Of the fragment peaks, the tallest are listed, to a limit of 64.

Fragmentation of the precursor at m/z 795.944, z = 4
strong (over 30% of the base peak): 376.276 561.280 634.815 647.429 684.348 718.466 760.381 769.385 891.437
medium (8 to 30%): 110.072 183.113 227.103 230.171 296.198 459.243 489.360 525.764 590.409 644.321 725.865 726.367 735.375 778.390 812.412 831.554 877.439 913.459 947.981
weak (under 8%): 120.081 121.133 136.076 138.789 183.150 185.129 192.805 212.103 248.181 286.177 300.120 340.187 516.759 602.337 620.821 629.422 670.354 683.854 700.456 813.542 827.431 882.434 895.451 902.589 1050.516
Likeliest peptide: [TMT6plex]-NDANPATHAFVTSPEIVTALAIAGTLK[TMT6plex]
Certainty: 99%
Modified residues: a TMT 6/10/11-plex tag on the N-terminus and a TMT 6/10/11-plex tag on K27; Elemental formula: C137[13C]8H236N34[15N]2O43; Calculated monoisotopic mass: 3179.7596 Da; Bond coverage: 18 of 26; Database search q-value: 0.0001; Protein match: Aconitate hydratase, mitochondrial (aco2, Q6PEI6); Precursor neutral mass: 3179.747 Da
Peaks accounted for: 110.072 -> Imm-H, 120.081 -> Imm-F, 185.129 -> AL internal, 212.103 -> NP internal, 227.103 -> PE internal, 230.171 -> cleaved tag, 286.177 -> TAL internal, 340.187 -> PEI internal, 376.276 -> y1, 459.243 -> b2, 489.360 -> y2, 516.759 -> b8-H2O++, 525.764 -> b8++, 561.280 -> b9++, 590.409 -> y3, 629.422 -> y4-H2O, 634.815 -> b10++, 644.321 -> b4, 647.429 -> y4, 684.348 -> b11++, 700.456 -> y12++, 718.466 -> y5, 725.865 -> b12-H2O++, 726.367 -> b12-NH3++, 769.385 -> b13-H2O++, 778.390 -> b13++, 812.412 -> b6, 813.542 -> y6-H2O, 831.554 -> y6, 882.434 -> b15-H2O++, 891.437 -> b15++, 895.451 -> b7-H2O, 902.589 -> y7, 913.459 -> b7, 947.981 -> b16++, 1050.516 -> b8

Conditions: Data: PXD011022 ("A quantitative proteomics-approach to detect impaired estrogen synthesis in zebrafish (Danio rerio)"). Biological source: Danio rerio. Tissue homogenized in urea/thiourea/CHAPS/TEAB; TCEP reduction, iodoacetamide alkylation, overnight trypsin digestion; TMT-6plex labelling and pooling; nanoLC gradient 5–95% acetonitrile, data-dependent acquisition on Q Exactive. Sample details: material: liver; time: 21 days exposure. Enzymatic digestion was performed using trypsin. Data acquired on Q Exactive.